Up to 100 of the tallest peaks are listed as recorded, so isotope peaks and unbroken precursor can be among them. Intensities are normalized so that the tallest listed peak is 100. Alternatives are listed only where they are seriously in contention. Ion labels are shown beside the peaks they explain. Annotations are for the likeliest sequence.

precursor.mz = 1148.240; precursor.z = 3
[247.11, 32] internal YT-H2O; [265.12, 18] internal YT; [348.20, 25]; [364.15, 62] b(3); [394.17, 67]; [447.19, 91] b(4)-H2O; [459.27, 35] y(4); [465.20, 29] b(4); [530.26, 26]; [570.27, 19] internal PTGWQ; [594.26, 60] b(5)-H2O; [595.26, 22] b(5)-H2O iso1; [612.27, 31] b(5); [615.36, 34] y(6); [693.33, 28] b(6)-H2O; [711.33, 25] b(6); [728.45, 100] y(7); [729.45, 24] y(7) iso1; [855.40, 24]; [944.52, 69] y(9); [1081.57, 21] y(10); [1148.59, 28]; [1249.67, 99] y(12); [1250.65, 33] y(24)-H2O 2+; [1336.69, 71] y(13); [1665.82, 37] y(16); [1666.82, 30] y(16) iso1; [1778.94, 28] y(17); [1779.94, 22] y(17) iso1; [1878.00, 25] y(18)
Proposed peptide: AEYTFVVDAPTGWQVLSNQSPAHTDLGVGVQR (fairly confident)
Mods: none; Calculated mass: 3441.6953 Da; Matched intensity: 86%; Backbone bonds with an ion: 14 of 31; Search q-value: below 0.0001; Neutral mass: 3441.698 Da; Order taken from the database: A1-Y3, V7-Q14, S17-Q19, P21-A22, T24-D25, G27-V28, G29-R32

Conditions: The biological source of the sample is Microbacterium sp. Sample conditions: strain: HG3. Protease used: trypsin. For these measurements the instrument was Q Exactive HF.